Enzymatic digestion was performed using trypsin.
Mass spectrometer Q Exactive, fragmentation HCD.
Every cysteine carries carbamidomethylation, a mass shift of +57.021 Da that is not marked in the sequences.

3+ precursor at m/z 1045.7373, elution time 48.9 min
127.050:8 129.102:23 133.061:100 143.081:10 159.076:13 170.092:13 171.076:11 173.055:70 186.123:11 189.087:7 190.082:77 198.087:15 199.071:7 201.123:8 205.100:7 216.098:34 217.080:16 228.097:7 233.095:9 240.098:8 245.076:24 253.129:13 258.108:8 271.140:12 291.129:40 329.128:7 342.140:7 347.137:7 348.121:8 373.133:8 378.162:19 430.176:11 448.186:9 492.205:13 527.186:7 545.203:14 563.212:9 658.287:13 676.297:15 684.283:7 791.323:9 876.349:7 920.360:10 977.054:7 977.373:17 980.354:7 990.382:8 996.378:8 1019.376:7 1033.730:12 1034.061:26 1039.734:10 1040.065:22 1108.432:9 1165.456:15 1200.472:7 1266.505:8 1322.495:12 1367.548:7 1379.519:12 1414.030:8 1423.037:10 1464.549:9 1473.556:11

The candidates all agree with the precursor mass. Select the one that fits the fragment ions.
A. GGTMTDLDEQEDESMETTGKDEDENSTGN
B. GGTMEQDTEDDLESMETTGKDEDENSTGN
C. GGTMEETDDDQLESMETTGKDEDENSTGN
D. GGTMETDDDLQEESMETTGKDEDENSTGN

GGTMTDLDEQEDESMETTGKDEDENSTGN, labeled A.

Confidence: 99%
Fragment annotation:
y1: 133.06
GT internal: 159.08
ST-H2O internal: 171.08
y2-NH3: 173.06
GK internal: 186.12
ST internal: 189.09
y2: 190.08
b3-H2O: 198.09
TD-H2O internal: 199.07
TM-CO internal: 205.10
b3: 216.10
TD internal: 217.08
TM internal: 233.10
EQ-H2O internal: 240.10
DE internal: 245.08
EQ internal: 258.11
y3: 291.13
b4-H2O: 329.13
b4: 347.14
MTD internal: 348.12
DEQ internal: 373.13
y4: 378.16
b5-H2O: 430.18
b5: 448.19
y5: 492.21
b6-H2O: 545.20
b6: 563.21
b7-H2O: 658.29
b7: 676.30
y13++: 684.28
b8: 791.32
b9: 920.36
y9: 980.35
prec-H2O+++: 1039.73
prec-NH3+++: 1040.07
y10: 1108.43
y11: 1165.46
b22++: 1200.47
y12: 1266.51
b24++: 1322.50
y13: 1367.55
b25++: 1379.52
b26-H2O++: 1414.03
b26++: 1423.04
b27-H2O++: 1464.55
b27++: 1473.56